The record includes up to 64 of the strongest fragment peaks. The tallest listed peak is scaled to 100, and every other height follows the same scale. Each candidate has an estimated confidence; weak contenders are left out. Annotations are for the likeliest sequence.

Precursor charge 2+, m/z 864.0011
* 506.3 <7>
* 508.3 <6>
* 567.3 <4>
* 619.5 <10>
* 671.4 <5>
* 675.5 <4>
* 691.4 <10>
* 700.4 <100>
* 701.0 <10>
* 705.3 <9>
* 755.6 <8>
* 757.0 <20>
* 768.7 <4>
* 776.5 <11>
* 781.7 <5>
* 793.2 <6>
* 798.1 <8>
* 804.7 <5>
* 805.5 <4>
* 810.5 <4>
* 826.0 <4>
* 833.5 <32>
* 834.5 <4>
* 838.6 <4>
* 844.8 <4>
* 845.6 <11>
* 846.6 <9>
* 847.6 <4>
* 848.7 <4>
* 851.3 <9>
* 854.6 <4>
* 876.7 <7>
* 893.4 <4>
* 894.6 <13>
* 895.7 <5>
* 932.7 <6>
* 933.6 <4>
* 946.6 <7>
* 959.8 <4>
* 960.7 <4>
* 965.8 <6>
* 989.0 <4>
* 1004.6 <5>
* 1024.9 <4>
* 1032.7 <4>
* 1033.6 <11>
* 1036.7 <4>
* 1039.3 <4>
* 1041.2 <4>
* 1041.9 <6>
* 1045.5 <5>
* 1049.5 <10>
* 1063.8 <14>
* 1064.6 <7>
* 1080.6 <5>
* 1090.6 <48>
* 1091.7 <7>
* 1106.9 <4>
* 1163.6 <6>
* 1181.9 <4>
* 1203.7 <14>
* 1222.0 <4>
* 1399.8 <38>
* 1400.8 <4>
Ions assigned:
* 705.3 = y7
* 776.5 = y8
* 833.5 = y9
* 946.6 = y10
* 1033.6 = y11
* 1090.6 = y12
* 1203.7 = y13
* 1399.8 = y15
* 700.4 = y15^2+
* 757.0 = y16^2+
* 894.6 = b9
* 691.4 = y15-18^2+
* 506.3 = b5-18
* 619.5 = b6-18
* 876.7 = b9-18
* 1004.6 = b11-18
* 834.5 = y9 13C
* 895.7 = b9 13C
* 1400.8 = y15 13C
Matches:
1. ITIPVIGSLGASAELASK (99%)
PTMs: none | Formula: C77H135N19O25 | Mass error: -0.0 ppm | Share of listed intensity explained: 59% | Backbone bonds with an ion: 9 of 17 | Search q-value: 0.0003

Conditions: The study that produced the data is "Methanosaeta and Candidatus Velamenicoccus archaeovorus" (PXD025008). Differential ultracentrifugation (10 000 S and 100 S), protein extraction, SDS-PAGE with 10 slices per lane, in-gel trypsin digestion, C18 ZipTip cleanup, Easy-nLC II nano-HPLC with LTQ Orbitrap Velos MS/MS. The sample: run type: fraction series; organism: Methanosaeta and Candidatus Velamenicoccus archaeovorus (enrichment culture); material: cells; medium: methanogenic medium with limonene as carbon source; fraction: gel slice 10. Cleaved with trypsin. MS instrument: LTQ Orbitrap Velos | fragmentation: CID. Fragments were measured at unit resolution, so match them within 0.5 m/z.